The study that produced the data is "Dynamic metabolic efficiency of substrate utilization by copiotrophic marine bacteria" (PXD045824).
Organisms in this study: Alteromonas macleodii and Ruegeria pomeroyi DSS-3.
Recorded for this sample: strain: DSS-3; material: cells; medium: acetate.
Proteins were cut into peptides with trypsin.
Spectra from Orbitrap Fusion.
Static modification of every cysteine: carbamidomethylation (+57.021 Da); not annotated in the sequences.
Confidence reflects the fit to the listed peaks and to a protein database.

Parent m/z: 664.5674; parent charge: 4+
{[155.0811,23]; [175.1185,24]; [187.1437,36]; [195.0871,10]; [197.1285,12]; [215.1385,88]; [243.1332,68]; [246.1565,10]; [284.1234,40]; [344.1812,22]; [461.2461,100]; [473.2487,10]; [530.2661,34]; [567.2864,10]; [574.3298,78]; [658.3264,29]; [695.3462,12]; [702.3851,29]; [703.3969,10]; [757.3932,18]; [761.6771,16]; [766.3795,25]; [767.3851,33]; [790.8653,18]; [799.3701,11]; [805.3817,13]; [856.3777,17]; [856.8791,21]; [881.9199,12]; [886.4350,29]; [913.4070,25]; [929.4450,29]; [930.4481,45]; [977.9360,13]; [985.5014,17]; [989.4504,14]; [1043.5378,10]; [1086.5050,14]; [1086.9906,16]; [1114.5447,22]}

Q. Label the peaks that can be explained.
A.
- 175.1185: y1
- 246.1565: y2
- 461.2461: y4
- 574.3298: y5
- 702.3851: y6
- 989.4504: y17++
- 1086.5050: y19++
- 243.1332: b2
- 790.8653: b14++
- 856.3777: b15++
- 913.4070: b16++
- 215.1385: a2
- 195.0871: int GH
- 856.8791: b15++ M+1

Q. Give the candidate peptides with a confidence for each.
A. LEIQGHTDSQGREEMNQQLSQAR (high)
Probable co-eluting peptide: TLEVEVQGPGSGR (2+, m/z 664.84): b3 344.1812, y5 473.2487, y6 530.2661, y7 658.3264, y8 757.3932, y9 886.4350, y10 985.5014, y11 1114.5447